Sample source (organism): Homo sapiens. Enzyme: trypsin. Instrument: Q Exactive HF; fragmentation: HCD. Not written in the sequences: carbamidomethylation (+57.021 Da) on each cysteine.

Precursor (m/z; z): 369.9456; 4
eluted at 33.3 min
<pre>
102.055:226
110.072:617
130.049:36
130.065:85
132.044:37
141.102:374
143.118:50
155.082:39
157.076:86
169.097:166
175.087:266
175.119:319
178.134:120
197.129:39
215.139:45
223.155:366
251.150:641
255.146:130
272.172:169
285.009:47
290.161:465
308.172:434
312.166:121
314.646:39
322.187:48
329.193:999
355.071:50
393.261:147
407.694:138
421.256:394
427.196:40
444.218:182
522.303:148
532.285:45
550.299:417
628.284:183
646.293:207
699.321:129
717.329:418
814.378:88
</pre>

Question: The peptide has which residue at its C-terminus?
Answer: The residue is arginine (R).

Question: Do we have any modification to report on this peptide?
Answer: Yes, it carries oxidation on W9.

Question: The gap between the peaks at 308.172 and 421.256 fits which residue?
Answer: Observed 113.084, residue mass 113.084, matched to leucine or isoleucine (L/I).

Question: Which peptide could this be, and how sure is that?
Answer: HLGLEIPAW[+15.9949]DGPR (probable)

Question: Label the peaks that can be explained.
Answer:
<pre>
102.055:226 immonium E
110.072:617 immonium H
130.049:36 ?
130.065:85 ?
132.044:37 ?
141.102:374 internal PA-CO
143.118:50 ?
155.082:39 internal GP
157.076:86 ?
169.097:166 internal PA
175.087:266 ?
175.119:319 y1
178.134:120 ?
197.129:39 ?
215.139:45 ?
223.155:366 a2
251.150:641 b2
255.146:130 y2-NH3
272.172:169 y2
285.009:47 ?
290.161:465 b3-H2O
308.172:434 b3
312.166:121 y3-NH3
314.646:39 y5-H2O++
322.187:48 ?
329.193:999 y3
355.071:50 ?
393.261:147 a4
407.694:138 y7++
421.256:394 b4
427.196:40 y4-NH3
444.218:182 y4
522.303:148 a5
532.285:45 b5-H2O
550.299:417 b5
628.284:183 y5-H2O
646.293:207 y5
699.321:129 y6-H2O
717.329:418 y6
814.378:88 y7
</pre>

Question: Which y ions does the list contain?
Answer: y1, y2, y3, y4, y5, y6 and y7.

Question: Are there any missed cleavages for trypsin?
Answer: No, none.

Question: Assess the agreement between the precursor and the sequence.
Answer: Expected m/z 369.9453; deviation +0.8 ppm.

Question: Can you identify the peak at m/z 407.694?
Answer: m/z 407.694, ion y7++, the last 7 residues (PAWDGPR), charge 2+.